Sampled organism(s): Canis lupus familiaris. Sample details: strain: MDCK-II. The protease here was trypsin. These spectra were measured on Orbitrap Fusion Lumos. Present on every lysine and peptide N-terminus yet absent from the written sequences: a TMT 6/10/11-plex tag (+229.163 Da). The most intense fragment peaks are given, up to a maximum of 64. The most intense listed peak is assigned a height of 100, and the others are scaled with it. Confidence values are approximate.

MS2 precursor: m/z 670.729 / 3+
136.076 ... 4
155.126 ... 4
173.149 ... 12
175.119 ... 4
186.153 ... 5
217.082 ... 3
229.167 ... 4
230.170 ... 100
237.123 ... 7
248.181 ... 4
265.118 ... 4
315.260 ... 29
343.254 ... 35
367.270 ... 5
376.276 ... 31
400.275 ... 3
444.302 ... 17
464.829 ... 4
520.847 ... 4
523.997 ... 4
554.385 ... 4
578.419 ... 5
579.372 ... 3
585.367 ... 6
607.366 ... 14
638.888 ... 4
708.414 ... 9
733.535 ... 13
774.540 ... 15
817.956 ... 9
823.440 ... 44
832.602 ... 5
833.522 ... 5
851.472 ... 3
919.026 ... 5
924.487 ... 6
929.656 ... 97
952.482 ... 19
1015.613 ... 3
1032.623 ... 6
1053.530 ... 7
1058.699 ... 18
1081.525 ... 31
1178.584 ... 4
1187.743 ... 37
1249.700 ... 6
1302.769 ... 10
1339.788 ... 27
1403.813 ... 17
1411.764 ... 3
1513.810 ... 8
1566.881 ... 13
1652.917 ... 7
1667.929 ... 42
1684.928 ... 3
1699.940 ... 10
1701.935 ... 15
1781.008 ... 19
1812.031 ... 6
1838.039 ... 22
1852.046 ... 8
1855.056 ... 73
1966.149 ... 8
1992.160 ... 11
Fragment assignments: 136.076 Y immonium | 217.082 int TD | 230.170 intact tag | 237.123 int TY-CO | 265.118 int TY | 315.260 a1 | 343.254 b1 | 367.270 y2 2+ | 376.276 y1 | 444.302 b2 | 520.847 y5-H2O 2+ | 554.385 int PVK | 579.372 a3 | 585.367 y6-H2O 2+ | 607.366 b3 | 708.414 b4 | 733.535 y2 | 817.956 b10 2+ | 823.440 b5 | 832.602 y3 | 924.487 a6 | 929.656 y4 | 952.482 b6 | 1053.530 a7 | 1058.699 y5 | 1081.525 b7 | 1178.584 b8 | 1187.743 y6 | 1302.769 y7 | 1403.813 y8 | 1566.881 y9 | 1667.929 y10
Interpretation: ITYTDEEPVKK (confidence 0.99)
Calculated mass: 2009.1653 Da; Intensity explained: 67%; Cleavage: one end was not made by the enzyme